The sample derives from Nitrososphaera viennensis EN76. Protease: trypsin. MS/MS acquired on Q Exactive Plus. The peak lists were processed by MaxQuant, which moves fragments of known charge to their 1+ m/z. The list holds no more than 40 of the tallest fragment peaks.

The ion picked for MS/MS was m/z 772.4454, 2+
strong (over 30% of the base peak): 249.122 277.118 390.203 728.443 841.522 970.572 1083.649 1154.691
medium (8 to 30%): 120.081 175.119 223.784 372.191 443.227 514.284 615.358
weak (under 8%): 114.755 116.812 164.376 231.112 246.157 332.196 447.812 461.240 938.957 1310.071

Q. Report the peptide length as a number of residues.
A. Its length is 14 residues.

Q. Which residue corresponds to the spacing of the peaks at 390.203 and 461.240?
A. The separation is 71.037, consistent with alanine (A) at residue mass 71.037.

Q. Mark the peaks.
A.
- y1+ +R, 175.119
- y2+ +A, 246.157
- y6+, 615.358
- y7+ +I, 728.443
- y8+ +I, 841.522
- y9+ +E, 970.572
- y10+ +L, 1083.649
- y11+ +A, 1154.691
- b2+ +EF, 277.118
- b3+ +L, 390.203
- b4+ +A, 461.240
- b3-H2O+, 372.191
- b4-H2O+, 443.227
- a2+, 249.122
- int. FLA, 332.196
- imm. F, 120.081

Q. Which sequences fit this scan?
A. EFLALEIINAALAR
Confidence in the match: 0.99

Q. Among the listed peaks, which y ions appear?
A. y1, y2, y6, y7, y8, y9, y10 and y11.

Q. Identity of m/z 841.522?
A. What appears at m/z 841.522 is y8+, namely the last 8 residues (IINAALAR), charge 1+.